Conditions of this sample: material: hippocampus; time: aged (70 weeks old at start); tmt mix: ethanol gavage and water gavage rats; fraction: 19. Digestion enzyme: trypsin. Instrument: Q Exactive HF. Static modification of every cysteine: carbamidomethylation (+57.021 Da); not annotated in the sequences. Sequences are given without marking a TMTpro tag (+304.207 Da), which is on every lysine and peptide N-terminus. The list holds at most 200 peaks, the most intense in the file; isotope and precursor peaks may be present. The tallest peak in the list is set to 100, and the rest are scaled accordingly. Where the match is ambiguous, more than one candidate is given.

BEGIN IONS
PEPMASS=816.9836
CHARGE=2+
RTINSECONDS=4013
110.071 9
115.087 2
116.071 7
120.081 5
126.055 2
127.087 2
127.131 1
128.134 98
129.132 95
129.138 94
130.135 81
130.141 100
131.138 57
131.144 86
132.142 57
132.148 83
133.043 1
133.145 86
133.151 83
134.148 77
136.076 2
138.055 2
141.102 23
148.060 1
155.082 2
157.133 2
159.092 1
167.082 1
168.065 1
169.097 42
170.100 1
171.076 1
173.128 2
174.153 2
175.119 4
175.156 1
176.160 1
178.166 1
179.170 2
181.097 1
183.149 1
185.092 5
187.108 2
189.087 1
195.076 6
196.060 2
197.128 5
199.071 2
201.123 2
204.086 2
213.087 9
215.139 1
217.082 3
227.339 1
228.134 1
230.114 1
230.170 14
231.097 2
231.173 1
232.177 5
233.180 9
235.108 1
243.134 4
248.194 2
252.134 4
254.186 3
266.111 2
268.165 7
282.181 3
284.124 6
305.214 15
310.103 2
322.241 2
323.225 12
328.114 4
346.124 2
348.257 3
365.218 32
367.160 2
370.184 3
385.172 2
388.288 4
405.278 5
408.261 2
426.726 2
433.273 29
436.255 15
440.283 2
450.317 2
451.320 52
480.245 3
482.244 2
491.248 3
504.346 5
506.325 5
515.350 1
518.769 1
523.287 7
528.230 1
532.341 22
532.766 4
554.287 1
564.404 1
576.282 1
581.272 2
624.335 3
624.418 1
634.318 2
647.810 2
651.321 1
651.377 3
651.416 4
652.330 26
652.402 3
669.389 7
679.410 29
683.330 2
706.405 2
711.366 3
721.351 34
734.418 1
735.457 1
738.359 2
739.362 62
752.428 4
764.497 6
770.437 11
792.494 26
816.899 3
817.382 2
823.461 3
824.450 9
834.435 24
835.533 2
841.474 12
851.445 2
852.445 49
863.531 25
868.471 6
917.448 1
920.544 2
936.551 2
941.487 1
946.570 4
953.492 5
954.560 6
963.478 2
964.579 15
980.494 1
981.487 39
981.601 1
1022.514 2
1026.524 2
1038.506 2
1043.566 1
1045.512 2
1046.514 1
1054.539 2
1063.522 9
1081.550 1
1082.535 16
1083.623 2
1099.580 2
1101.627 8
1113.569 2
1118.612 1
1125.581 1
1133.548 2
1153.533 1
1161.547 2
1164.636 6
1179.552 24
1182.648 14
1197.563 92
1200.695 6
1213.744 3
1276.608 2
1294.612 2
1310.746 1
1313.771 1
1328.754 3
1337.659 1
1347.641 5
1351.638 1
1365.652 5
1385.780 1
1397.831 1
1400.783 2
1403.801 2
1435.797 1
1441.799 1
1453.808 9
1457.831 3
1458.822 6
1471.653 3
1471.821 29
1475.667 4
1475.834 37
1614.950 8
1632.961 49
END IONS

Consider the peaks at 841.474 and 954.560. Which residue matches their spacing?
Between the peaks lies a gap of 113.086, matching leucine or isoleucine (L/I), for which the residue mass is 113.084.

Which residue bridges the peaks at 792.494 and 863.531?
The interval measures 71.037 and matches alanine (A), residue mass 71.037.

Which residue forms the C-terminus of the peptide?
It is lysine (K).

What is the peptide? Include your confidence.
QVFLATW[+31.9898]K (confidence 0.90)

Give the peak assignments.
ion	m/z
imm. F	120.081
tag reporter	127.131
tag reporter	128.134
tag reporter	129.132
tag reporter	129.138
tag reporter	130.135
tag reporter	130.141
tag reporter	131.138
tag reporter	131.144
tag reporter	132.142
tag reporter	132.148
tag reporter	133.145
tag reporter	133.151
tag reporter	134.148
imm. W	159.092
cleaved tag	305.214
a1	405.278
b1	433.273
y1	451.320
a2	504.346
b2	532.341
y2-H2O	651.377
a3	651.416
y2	669.389
b3	679.410
y3-H2O	752.428
a4	764.497
y3	770.437
b4	792.494
y4-H2O	823.461
y4-NH3	824.450
a5	835.533
y4	841.474
b5	863.531
y5-H2O	936.551
b6-H2O	946.570
y5	954.560
b6	964.579
y6-H2O	1083.623
y6	1101.627
b7-H2O	1164.636
b7	1182.648
y7	1200.695
p	1632.961